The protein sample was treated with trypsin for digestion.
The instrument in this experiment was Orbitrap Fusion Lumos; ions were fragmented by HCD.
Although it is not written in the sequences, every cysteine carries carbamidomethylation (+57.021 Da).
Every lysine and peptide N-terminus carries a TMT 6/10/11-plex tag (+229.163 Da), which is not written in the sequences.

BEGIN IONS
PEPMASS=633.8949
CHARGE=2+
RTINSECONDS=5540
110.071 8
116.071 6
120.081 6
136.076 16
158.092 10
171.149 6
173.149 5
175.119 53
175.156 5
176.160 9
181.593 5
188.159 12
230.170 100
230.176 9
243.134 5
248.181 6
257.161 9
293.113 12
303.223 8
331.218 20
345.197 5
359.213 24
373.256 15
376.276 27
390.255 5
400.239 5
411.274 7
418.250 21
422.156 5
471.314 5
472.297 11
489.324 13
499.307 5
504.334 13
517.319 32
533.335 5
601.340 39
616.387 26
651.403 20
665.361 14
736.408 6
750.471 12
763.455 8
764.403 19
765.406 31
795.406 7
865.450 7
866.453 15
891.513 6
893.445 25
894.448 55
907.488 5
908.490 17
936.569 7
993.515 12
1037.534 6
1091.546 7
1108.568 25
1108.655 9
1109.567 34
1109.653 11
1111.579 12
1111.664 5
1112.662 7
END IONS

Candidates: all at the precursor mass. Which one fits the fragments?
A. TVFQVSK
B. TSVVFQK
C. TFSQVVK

B - TSVVFQK. b and y ions with a match: 4 for A, 11 for B and 4 for C.

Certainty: 99%
Ion assignments: [(376.276, "y1 +K"), (504.334, "y2 +Q"), (651.403, "y3 +F"), (750.471, "y4 +V"), (936.569, "y6 +SV"), (331.218, "b1 +T"), (418.250, "b2 +S"), (517.319, "b3 +V"), (616.387, "b4 +V"), (763.455, "b5 +F"), (891.513, "b6 +Q"), (400.239, "b2-H2O"), (499.307, "b3-H2O"), (303.223, "a1"), (390.255, "a2"), (489.324, "a3"), (120.081, "immonium F"), (230.170, "tag ion")]
Apparently also in the isolation window: EIEYEVVR/2 at m/z 633.35, with y1 175.119, y3 373.256, b2 472.297, b3 601.340, y5 665.361, b4 764.403, b5 893.445, y7 907.488